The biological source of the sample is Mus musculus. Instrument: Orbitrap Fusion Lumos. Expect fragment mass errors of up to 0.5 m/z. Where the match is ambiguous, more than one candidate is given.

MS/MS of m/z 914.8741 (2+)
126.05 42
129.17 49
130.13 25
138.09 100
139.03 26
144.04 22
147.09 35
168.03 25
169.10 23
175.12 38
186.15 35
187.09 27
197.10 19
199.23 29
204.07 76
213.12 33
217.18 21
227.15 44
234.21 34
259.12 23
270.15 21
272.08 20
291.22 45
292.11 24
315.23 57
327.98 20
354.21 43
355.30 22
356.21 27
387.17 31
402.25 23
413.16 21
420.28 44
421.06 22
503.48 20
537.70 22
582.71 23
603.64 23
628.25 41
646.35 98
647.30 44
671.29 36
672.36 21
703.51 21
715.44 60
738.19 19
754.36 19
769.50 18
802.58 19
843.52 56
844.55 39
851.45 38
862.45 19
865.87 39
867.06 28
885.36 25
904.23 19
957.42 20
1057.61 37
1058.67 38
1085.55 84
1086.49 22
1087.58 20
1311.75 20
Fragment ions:
mz,ion
129.17,y1-H2O
147.09,y1
186.15,a2
197.10,b2-NH3
217.18,y2-NH3
234.21,y2
291.22,y3
354.21,b4-H3PO4
402.25,y4-H2O
420.28,y4
646.35,y6
647.30,y6+i
671.29,b7-H3PO4
672.36,b7-H3PO4+i
865.87,precursor-H3PO4^2
1085.55,b11-H3PO4
1086.49,b11-H3PO4+i
1311.75,b13-H3PO4
Rank 1: GRAS(ph)MADGDLEPEEGSK (almost certain, 99%)
Molecular formula: C69H114N21O33PS | Monoisotopic mass: 1827.7346 Da | Precursor mass error: -0.5 ppm | Protein: Tau-tubulin kinase 1 (Ttbk1, Q6PCN3) | Residues the ladder does not order: G1-E11, P12-E13